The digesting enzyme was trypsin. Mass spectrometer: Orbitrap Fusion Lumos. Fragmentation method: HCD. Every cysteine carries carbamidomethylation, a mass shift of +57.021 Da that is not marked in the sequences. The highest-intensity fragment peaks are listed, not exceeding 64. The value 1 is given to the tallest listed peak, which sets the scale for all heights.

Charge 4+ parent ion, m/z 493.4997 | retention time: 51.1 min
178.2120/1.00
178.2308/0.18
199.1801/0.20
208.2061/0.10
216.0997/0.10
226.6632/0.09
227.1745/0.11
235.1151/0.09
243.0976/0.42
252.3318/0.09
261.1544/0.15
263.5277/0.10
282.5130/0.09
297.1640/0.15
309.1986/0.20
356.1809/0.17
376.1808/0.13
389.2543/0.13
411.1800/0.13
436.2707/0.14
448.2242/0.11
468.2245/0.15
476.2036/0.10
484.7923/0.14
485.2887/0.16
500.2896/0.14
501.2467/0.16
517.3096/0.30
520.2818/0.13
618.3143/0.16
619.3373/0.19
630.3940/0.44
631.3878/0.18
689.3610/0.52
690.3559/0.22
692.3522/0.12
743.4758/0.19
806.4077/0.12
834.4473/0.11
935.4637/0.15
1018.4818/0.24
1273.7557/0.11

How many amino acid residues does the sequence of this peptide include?
Peptide length = 16 residues.

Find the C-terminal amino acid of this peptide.
K = lysine.

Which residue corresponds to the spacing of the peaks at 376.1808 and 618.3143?
For a gap of 242.1335, the match is lysine (K) with a diglycine remnant of ubiquitin, with residue mass 242.1379.

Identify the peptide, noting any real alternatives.
CLHPLANETFVAK(gg)DNK [0.99]

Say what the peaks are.
y2 261.1544, y3 376.1808, y4 618.3143, y5 689.3610, b3 411.1800, b6 692.3522, b7 806.4077, b8 2+ 468.2245, b9-H2O 1018.4818

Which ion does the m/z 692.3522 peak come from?
At m/z 692.3522 the ion is b6, which denotes the first 6 residues (CLHPLA), charge 1+.

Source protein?
Four and a half LIM domains protein 1 (FHL1, Q13642), residues 71 to 86.

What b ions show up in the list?
b3, b6, b7 and b8.

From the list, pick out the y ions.
y2, y3, y4 and y5.